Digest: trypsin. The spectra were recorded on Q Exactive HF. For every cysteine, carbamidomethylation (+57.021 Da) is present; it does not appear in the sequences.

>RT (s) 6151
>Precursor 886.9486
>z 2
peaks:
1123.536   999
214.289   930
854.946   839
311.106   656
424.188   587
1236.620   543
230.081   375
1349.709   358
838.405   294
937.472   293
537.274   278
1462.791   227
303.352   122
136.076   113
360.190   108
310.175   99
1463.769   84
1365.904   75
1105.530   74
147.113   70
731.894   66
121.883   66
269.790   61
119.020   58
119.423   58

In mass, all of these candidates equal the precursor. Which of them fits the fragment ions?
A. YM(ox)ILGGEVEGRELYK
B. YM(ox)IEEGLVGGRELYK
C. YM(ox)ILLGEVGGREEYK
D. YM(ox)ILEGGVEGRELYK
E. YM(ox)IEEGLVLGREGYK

Option C, YM(ox)ILLGEVGGREEYK.

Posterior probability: 0.99
Assignments: 1123.54 y10, 854.95 prec-CH4SO++, 311.11 b2, 424.19 b3, 1236.62 y11, 1349.71 y12, 838.41 y7, 937.47 y8, 537.27 b4, 1462.79 y13, 136.08 Y immonium, 360.19 b3-CH4SO, 310.18 y2, 1105.53 y10-H2O, 147.11 y1, 731.89 y13++